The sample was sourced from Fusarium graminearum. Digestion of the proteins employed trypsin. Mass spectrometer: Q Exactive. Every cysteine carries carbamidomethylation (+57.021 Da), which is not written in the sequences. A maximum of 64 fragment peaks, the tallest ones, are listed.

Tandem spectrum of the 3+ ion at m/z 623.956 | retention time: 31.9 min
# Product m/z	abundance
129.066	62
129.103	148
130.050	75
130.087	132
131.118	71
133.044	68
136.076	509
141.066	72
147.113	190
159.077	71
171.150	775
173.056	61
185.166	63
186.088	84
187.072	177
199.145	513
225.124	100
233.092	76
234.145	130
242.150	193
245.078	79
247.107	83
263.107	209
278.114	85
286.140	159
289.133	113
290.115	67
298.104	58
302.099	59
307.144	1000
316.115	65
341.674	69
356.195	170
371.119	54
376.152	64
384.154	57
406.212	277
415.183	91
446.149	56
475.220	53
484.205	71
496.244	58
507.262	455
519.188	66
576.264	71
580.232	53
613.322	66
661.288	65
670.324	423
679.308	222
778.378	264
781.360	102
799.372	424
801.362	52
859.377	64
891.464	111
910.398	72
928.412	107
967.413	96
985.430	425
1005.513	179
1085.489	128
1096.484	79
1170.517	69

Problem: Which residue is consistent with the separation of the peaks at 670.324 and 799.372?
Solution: It works out to 129.048, which fits glutamate (E) (residue mass 129.043).

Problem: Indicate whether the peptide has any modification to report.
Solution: No, there is none to report.

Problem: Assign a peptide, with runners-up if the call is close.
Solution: VVLGDESGQGEEYTVCK 0.99

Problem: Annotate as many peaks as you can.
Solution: y1-H2O = 129.103, y1-NH3 = 130.087, Imm-C(cam) = 133.044, Imm-Y = 136.076, y1 = 147.113, internal GE-CO = 159.077, a2 = 171.150, internal GD = 173.056, internal GQ = 186.088, internal GE = 187.072, b2 = 199.145, internal DE = 245.078, internal LGD = 286.140, y2-H2O = 289.133, y2-NH3 = 290.115, internal GEE-H2O = 298.104, internal GDE = 302.099, y2 = 307.144, internal GEE = 316.115, y3 = 406.212, internal LGDE = 415.183, y4 = 507.262, b6 = 613.322, y5 = 670.324, y6-H2O = 781.360, y6 = 799.372, y7-H2O = 910.398, y7 = 928.412, y8-H2O = 967.413, y8 = 985.430, y10 = 1170.517
Probable co-eluting peptide: IQNIVGSCDIK, charge 2, m/z 623.83; its peaks: b2 = 242.150, b3 = 356.195, y6 = 679.308, y7 = 778.378, y8 = 891.464, y9 = 1005.513